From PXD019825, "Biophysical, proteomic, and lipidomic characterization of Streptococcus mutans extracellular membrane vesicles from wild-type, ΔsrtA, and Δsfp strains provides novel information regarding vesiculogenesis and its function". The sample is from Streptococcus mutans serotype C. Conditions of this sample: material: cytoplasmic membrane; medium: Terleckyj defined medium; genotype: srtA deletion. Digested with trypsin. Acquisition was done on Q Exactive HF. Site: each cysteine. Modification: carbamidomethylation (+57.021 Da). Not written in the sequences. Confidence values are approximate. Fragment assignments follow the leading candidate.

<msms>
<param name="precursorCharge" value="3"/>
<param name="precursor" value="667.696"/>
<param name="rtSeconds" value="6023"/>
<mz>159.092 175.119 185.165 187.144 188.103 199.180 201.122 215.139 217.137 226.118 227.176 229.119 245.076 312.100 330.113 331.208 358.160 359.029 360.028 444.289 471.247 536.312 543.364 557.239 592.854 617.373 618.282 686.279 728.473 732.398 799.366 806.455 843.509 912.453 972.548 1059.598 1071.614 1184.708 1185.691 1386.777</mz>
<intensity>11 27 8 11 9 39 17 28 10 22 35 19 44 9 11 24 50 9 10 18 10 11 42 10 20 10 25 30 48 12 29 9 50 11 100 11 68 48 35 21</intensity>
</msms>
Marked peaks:
m/z 175.119: y1
m/z 188.103: a2
m/z 199.180: internal IL-28
m/z 201.122: internal ID-28
m/z 227.176: internal IL
m/z 229.119: internal ID
m/z 245.076: internal DE
m/z 330.113: b3-17
m/z 331.208: y3
m/z 358.160: internal IDE
m/z 444.289: y4
m/z 471.247: internal IDEI
m/z 536.312: y10(2+)
m/z 543.364: y5
m/z 557.239: b5-18
m/z 592.854: y11(2+)
m/z 686.279: b6-18
m/z 728.473: y7
m/z 799.366: b7-18
m/z 843.509: y8
m/z 912.453: b8-18
m/z 972.548: y9
m/z 1071.614: y10
m/z 1184.708: y11
Match: QSMIDEILVEDGKVIGVR
Certainty: high, 99%
Molecular formula: C86H149N23O29S; Calculated mass: 2000.0612 Da; Matched intensity: 76%; Bond coverage: 9 of 17; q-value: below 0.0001; Protein match: tRNA uridine 5-carboxymethylaminomethyl modification enzyme MnmG (mnmG, Q8DRS6); Species: Streptococcus mutans; Measured neutral mass: 2000.066 Da; Residues whose order the peaks leave open: Q1-I7, G12-K13, G16-V17